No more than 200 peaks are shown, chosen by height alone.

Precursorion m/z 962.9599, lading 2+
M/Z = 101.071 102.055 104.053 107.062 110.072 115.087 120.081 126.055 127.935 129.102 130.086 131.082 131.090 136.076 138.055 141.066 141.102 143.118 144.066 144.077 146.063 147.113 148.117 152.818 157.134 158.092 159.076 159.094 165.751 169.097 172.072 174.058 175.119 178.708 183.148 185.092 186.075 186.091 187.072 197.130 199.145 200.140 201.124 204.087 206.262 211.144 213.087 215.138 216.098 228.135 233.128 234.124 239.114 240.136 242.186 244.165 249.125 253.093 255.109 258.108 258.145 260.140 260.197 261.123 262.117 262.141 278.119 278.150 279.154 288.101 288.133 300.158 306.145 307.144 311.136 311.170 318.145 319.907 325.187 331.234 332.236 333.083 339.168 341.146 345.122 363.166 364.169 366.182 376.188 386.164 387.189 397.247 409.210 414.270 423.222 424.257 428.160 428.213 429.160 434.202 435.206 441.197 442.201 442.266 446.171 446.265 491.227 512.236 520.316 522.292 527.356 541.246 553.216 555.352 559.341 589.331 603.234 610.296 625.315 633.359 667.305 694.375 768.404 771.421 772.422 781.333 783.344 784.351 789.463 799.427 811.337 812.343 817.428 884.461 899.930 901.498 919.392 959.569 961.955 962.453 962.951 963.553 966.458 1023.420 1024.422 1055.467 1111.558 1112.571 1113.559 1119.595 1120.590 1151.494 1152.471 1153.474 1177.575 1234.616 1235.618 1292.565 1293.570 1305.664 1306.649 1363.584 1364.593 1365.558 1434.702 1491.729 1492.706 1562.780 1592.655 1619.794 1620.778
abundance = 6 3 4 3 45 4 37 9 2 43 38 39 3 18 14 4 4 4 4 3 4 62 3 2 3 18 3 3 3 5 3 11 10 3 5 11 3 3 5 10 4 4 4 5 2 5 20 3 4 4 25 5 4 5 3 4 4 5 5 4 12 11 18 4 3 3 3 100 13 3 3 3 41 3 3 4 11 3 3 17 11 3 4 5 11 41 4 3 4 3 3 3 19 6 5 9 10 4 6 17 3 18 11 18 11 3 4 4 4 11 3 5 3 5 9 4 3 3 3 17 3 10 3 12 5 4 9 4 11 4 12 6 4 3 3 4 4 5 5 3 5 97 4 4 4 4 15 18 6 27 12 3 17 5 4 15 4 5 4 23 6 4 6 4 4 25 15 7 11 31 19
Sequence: [Carbamidomethyl]-TFGAGEADC[Carbamidomethyl]GLRPLFEK - 0.75; or something unlisted - 0.25
Measured neutral mass: 1923.905 Da
Matched peaks: [(278.150, "a2"), (147.113, "y1"), (129.102, "y1-18"), (363.166, "b3"), (306.145, "b2"), (131.082, "a1"), (130.086, "y1-17"), (120.081, "F immonium"), (1619.794, "y15"), (1119.595, "y9"), (1491.729, "y13"), (1305.664, "y11"), (434.202, "b4"), (633.359, "y5"), (1234.616, "y10"), (279.154, "a2 isotope"), (1120.590, "y9 isotope"), (258.145, "y2-18"), (789.463, "y6"), (446.171, "internal DC[Carbamidomethyl]GL"), (1562.780, "y14"), (1292.565, "b12"), (187.072, "internal GE"), (211.144, "internal PL"), (423.222, "y3"), (183.148, "internal PL-28"), (959.569, "y8"), (1434.702, "y12"), (1235.618, "y10 isotope"), (258.108, "internal AGE"), (1293.570, "b12 isotope"), (491.227, "b5"), (364.169, "b3 isotope"), (288.133, "b2-18"), (159.076, "b1"), (102.055, "E immonium"), (435.206, "b4 isotope"), (131.090, "y1-17 isotope"), (148.117, "y1 isotope")]

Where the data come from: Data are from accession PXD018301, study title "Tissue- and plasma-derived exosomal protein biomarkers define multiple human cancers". Species in the dataset: Homo sapiens and Mus musculus. Conditions of this sample: strain: Pan02 (pancreatic cancer cell line); material: exosomes from cell culture supernatant; extract: sequential ultracentrifugation, tryptic digest. Cleaved with trypsin. Fragmentation | HCD.